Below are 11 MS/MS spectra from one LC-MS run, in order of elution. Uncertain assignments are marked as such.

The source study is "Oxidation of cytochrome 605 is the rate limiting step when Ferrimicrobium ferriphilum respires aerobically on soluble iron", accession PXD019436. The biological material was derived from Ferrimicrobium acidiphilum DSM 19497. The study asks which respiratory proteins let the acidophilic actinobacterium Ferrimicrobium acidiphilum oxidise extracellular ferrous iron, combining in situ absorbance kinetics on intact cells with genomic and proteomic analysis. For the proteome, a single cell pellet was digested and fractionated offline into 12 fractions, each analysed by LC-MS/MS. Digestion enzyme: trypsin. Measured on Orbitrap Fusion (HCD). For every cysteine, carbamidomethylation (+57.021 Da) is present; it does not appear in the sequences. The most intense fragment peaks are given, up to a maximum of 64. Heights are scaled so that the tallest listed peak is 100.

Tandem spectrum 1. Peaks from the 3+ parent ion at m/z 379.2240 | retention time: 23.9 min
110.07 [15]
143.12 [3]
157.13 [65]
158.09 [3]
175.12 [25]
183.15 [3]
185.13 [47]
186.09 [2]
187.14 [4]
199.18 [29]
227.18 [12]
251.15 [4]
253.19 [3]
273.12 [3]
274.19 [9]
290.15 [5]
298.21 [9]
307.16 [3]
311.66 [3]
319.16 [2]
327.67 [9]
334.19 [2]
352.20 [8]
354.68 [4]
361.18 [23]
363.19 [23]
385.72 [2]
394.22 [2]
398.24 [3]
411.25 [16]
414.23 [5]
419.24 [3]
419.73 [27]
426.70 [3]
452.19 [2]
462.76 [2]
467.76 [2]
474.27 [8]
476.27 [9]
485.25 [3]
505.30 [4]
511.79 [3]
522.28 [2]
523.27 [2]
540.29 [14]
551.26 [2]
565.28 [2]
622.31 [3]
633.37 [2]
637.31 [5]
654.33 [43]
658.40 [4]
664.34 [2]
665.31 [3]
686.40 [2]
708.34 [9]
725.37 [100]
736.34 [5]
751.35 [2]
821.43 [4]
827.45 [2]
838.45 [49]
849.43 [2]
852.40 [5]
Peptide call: IALLANEHVR, probability 99%
Calculated mass: 1134.6509 Da; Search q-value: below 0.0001
Assignments:
110.07  Imm-H
157.13  a2
158.09  y1-NH3
175.12  y1
185.13  b2
186.09  int(AN)
199.18  int(LL-CO)
227.18  int(LL)
274.19  y2
298.21  b3
319.16  y5-NH3++
327.67  y5++
354.68  y6-NH3++
363.19  y6++
394.22  y3-NH3
411.25  y3
419.73  y7++
452.19  int(ANEH)
467.76  y8-NH3++
476.27  y8++
522.28  y4-H2O
540.29  y4
637.31  y5-NH3
654.33  y5
708.34  y6-NH3
725.37  y6
821.43  y7-NH3
838.45  y7
Likely interfering peptide: TLHPAIHGPILADR/4 at m/z 378.47, with y2 290.15, b3 352.20, y3 361.18, y4 474.27, b6 633.37, b8 827.45

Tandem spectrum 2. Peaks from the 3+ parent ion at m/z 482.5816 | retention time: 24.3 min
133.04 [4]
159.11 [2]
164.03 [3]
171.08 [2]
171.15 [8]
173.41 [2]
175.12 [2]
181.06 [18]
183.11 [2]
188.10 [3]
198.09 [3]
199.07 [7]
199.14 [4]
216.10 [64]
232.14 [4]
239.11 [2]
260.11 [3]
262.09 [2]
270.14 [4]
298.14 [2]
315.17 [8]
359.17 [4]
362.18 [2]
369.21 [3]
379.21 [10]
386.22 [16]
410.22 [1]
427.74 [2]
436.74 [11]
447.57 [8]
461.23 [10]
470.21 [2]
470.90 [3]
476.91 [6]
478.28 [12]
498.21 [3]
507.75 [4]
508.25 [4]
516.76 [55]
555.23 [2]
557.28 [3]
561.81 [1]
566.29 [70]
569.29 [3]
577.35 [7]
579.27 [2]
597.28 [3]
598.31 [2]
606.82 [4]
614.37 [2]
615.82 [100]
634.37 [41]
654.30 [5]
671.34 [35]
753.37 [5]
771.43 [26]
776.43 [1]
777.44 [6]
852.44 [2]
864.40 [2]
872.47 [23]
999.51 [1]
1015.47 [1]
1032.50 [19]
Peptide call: SQVVCTHGVVFGR, probability 99%
Calculated mass: 1444.7245 Da; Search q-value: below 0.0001
Assignments:
133.04  Imm-C(cam)
171.15  int(VV-CO)
175.12  y1
188.10  a2
198.09  b2-H2O
199.07  b2-NH3
199.14  int(VV)
216.10  b2
232.14  y2
239.11  int(TH)
260.11  int(VC)
262.09  int(CT)
298.14  b3-NH3
315.17  b3
359.17  int(VVC)
362.18  y3-NH3
379.21  y3
386.22  y7++
427.74  y8-H2O++
436.74  y8++
476.91  prec-NH3+++
478.28  y4
498.21  int(VCTH)
507.75  y9-H2O++
508.25  y9-NH3++
516.76  y9++
557.28  y10-H2O++
566.29  y10++
577.35  y5
606.82  y11-H2O++
615.82  y11++
634.37  y6
671.34  y12-NH3++
771.43  y7
872.47  y8
1015.47  y9-NH3
1032.50  y9

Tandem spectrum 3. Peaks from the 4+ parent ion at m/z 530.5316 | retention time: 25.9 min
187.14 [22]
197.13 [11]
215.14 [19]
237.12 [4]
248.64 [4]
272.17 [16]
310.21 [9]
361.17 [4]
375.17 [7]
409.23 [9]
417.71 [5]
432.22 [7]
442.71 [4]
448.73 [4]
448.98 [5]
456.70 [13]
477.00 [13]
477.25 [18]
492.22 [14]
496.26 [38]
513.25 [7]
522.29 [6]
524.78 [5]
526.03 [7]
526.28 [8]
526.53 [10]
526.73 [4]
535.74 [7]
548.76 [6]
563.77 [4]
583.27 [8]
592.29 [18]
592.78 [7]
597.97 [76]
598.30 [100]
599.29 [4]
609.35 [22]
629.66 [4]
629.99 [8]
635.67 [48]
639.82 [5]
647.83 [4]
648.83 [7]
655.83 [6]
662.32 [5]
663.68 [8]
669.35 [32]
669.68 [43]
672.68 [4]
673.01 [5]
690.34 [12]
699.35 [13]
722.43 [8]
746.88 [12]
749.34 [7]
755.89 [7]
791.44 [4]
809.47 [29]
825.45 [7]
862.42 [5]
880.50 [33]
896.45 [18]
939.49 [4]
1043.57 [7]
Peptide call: LTLPERDNHYASLISHPR, probability 99%
Calculated mass: 2118.0970 Da; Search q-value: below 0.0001
Assignments:
187.14  a2
197.13  b2-H2O
215.14  b2
248.64  y4++
272.17  y2
310.21  b3-H2O
409.23  y3
432.22  y11+++
448.73  y15++++
448.98  y15++++ M+1
477.00  y16++++
477.25  y16++++ M+1
496.26  y4
522.29  y9++
526.03  prec-H2O++++
526.28  prec-NH3++++
526.53  prec-NH3++++ M+1
597.97  y15+++
598.30  y15+++ M+1
609.35  y5
635.67  y16+++
647.83  y11++
655.83  b11++
669.35  y17+++
669.68  y17+++ M+1
690.34  b12-H2O++
699.35  b12++
722.43  y6
746.88  b13-H2O++
749.34  int(PERDNH)
755.89  b13++
809.47  y7
825.45  b7
880.50  y8
896.45  y15++
939.49  b8
1043.57  y9

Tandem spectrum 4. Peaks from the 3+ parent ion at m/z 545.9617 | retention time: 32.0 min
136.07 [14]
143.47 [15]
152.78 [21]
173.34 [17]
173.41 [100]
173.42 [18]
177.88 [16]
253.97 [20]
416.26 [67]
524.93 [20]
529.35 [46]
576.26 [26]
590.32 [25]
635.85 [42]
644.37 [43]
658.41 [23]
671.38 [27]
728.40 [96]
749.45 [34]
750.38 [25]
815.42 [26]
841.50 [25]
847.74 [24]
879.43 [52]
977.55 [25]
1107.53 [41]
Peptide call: LLAHAEDELDLGIAR, probability 90%
Calculated mass: 1634.8628 Da; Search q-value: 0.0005
Assignments:
416.26  y4
529.35  y5
644.37  y6
750.38  b7
879.43  b8
1107.53  b10

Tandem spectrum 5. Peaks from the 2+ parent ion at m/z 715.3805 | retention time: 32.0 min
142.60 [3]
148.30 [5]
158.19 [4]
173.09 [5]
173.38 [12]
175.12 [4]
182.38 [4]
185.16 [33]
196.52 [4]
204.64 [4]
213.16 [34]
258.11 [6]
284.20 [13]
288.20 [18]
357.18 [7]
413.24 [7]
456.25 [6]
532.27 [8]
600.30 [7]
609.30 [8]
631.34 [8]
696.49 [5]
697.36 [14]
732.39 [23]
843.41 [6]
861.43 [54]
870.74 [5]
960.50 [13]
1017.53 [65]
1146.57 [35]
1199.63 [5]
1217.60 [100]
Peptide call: IVAEGVETVEDLR, probability 99%
Calculated mass: 1428.7460 Da; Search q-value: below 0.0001
Assignments:
175.12  y1
185.16  a2
213.16  b2
258.11  int(AEG)
284.20  b3
288.20  y2
357.18  int(VAEG)
413.24  b4
532.27  y4
600.30  y11-H2O++
609.30  y11++
631.34  y5
732.39  y6
861.43  y7
960.50  y8
1017.53  y9
1146.57  y10
1217.60  y11

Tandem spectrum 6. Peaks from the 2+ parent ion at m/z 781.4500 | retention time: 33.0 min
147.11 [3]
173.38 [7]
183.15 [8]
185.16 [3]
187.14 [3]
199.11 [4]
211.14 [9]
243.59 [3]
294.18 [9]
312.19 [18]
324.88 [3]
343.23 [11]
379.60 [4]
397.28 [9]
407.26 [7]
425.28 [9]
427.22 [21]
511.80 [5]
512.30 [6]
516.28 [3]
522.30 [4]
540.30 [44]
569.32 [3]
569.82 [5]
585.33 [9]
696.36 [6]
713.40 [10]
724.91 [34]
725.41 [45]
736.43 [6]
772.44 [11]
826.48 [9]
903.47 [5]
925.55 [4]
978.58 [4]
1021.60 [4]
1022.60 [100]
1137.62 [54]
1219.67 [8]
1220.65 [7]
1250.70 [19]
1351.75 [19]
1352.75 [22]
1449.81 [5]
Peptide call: LPTIDPVIQGANPVK, probability 99%
Calculated mass: 1560.8875 Da; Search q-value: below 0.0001
Assignments:
147.11  y1
183.15  a2
199.11  int(PT)
211.14  b2
294.18  b3-H2O
312.19  b3
343.23  y3
397.28  a4
407.26  b4-H2O
425.28  b4
427.22  int(PTID)
511.80  y10++
512.30  y10++ M+1
540.30  b5
569.32  y11++
569.82  y11++ M+1
585.33  y6
696.36  y7-NH3
713.40  y7
724.91  y14++
725.41  y14++ M+1
736.43  b7
772.44  prec-H2O++
826.48  y8
925.55  y9
1022.60  y10
1137.62  y11
1219.67  b12
1250.70  y12
1351.75  y13
1352.75  y13 M+1

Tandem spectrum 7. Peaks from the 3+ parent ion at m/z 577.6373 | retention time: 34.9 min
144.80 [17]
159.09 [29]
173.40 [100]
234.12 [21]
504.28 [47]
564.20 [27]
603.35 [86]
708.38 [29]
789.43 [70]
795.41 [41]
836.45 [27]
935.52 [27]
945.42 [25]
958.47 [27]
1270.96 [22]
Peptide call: KHSGTLGNFWVDTIR, probability 90%
Calculated mass: 1729.8900 Da; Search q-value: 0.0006
Assignments:
159.09  Imm-W
504.28  y4
603.35  y5
789.43  y6
795.41  b8

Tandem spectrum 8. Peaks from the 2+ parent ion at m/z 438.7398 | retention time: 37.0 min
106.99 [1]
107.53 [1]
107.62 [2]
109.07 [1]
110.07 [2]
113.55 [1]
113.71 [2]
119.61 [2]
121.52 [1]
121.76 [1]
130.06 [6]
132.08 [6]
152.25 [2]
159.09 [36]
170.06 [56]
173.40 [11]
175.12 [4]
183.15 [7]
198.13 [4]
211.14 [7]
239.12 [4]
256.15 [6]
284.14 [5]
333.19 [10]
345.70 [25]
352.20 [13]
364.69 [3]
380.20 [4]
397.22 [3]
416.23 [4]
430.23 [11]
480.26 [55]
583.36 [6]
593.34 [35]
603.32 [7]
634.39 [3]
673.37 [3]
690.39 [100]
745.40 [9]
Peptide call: WPLFASR, probability 99%
Calculated mass: 875.4654 Da; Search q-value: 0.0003
Assignments:
159.09  Imm-W
175.12  y1
183.15  int(PL-CO)
211.14  int(PL)
256.15  a2
284.14  b2
333.19  y3
345.70  y6++
397.22  b3
430.23  prec-NH3++
480.26  y4
593.34  y5
673.37  y6-NH3
690.39  y6

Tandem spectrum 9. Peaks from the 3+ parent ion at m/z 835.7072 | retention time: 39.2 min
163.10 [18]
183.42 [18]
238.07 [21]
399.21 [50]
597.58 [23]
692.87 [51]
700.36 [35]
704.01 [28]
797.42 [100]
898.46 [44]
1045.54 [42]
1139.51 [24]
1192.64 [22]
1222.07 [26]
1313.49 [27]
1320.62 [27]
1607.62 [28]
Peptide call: TREFDQM[+15.9949]EMEFFTPPELADR, probability 60%; TREFDQMEM[+15.9949]EFFTPPELADR, probability 30%
The site of the modification is ambiguous.
Assignments for the first candidate:
399.21  y7++
700.36  y6
797.42  y7
898.46  y8
1045.54  y9
1313.49  b10
1607.62  b12

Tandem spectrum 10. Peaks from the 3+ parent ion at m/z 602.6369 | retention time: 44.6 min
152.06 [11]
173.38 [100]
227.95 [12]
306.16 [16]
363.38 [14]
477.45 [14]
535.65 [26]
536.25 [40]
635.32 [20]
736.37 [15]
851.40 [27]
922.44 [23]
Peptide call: GATEGLIEIADTVTEMR, probability 90%
Calculated mass: 1804.8877 Da; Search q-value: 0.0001
Assignments:
306.16  y2
536.25  y4
635.32  y5
736.37  y6
851.40  y7
922.44  y8

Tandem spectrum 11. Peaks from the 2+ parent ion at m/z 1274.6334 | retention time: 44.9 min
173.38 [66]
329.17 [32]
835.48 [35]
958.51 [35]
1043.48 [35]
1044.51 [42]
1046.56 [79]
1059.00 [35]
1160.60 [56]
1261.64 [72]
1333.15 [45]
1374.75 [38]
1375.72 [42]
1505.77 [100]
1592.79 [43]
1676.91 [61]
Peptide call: ELVDEDTAGIMLTNPNTLGLFER, probability 90%
Calculated mass: 2547.2527 Da; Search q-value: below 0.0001
Assignments:
1043.48  b10
1046.56  y9
1160.60  y10
1261.64  y11
1374.75  y12
1505.77  y13